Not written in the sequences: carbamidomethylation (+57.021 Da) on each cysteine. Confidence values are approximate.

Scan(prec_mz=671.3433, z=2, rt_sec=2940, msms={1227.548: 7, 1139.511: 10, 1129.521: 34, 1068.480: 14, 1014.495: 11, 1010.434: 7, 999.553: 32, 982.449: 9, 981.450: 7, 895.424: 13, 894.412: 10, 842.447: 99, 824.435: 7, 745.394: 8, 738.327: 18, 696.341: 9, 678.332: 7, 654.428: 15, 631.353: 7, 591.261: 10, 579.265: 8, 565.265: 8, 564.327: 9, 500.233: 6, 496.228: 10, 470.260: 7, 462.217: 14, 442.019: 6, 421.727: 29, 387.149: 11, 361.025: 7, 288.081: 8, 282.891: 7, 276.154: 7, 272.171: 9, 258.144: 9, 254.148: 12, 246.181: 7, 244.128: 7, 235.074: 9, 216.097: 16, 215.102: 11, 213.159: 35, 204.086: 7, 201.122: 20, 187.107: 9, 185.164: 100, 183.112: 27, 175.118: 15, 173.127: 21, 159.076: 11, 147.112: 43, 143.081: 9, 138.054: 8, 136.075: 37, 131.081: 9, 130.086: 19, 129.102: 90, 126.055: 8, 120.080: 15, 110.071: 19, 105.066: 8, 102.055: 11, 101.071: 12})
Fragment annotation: 147.112 [y1 +K], 246.181 [y2 +V], 631.353 [y5 +HFT], 745.394 [y7 +GG], 842.447 [y8 +P], 421.727 [y8^2+], 1014.495 [y10 +GD], 1129.521 [y11 +D], 565.265 [y11^2+], 213.159 [b2 +IV], 500.233 [b5 +DGD], 129.102 [y1-H2O], 130.086 [y1-NH3], 824.435 [y8-H2O], 185.164 [a2], 187.107 [int. VD-CO], 215.102 [int. VD], 288.081 [int. DGD], 387.149 [int. VDGD], 496.228 [int. PGGHF], 110.071 [immonium H], 120.080 [immonium F]
Best candidate: IVDGDPGGHFTVK [99%]
Modified residues: none; Monoisotopic mass: 1340.6725 Da; Precursor mass error: -0.3 ppm; Bond coverage: 7 of 12; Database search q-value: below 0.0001; From protein: Cadherin-1 (CDH1, A0A0E3DBY0); Position in protein: 438-450; Organism: Sparus aurata; Neutral mass: 1340.672 Da; Order not fixed by the main ion series: I1-V2, G4-D5, H9-T11
Probably co-isolated: LSASSGVFEGEEK, 2+, precursor 670.32. Ions: 201.122 [b2], 276.154 [y2], 462.217 [y4], 591.261 [y5], 738.327 [y6], 894.412 [y8], 981.450 [y9], 1068.480 [y10], 1139.511 [y11]

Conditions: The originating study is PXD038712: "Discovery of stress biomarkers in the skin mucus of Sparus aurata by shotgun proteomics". The sample was obtained from Sparus aurata. The proteins had been digested by trypsin. The data come from Q Exactive.